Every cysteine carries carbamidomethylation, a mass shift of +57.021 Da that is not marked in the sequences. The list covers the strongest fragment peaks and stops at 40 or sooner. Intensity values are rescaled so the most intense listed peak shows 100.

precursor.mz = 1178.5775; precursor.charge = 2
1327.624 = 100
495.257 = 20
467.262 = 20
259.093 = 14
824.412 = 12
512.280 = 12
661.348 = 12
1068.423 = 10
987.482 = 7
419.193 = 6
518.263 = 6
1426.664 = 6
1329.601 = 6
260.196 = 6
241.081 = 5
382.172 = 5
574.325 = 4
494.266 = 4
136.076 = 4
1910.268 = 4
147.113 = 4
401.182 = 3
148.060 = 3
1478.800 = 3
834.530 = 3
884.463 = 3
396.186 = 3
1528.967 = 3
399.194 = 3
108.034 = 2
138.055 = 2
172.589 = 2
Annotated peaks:
  147.11 y1
  260.20 y2
  574.33 y5
  661.35 y6
  824.41 y7
  987.48 y8
  1327.62 y11
  1426.66 y12
  512.28 b6
  494.27 b6-H2O
  495.26 b6-NH3
  419.19 int PSSF
  518.26 int PSSFV
  136.08 imm(Y)
Leading candidate: VGIGANPSSFVPQDYYSAQDIK (fairly confident, 90%)
Mods: none | Monoisotopic mass: 2355.1383 Da | Precursor error: +0.9 ppm | Share of listed intensity explained: 68% | Observed mass: 2355.140 Da | Residues the ladder does not order: V1-N6, P7-F10, P12-D14, A18-D20

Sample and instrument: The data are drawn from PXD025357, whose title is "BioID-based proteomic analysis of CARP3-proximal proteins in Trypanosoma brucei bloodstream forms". In terms of species, the sample is from Trypanosoma brucei. The proteins were cleaved with trypsin. MS/MS acquired on Q Exactive. Note that fragments of known charge are reported as if singly charged.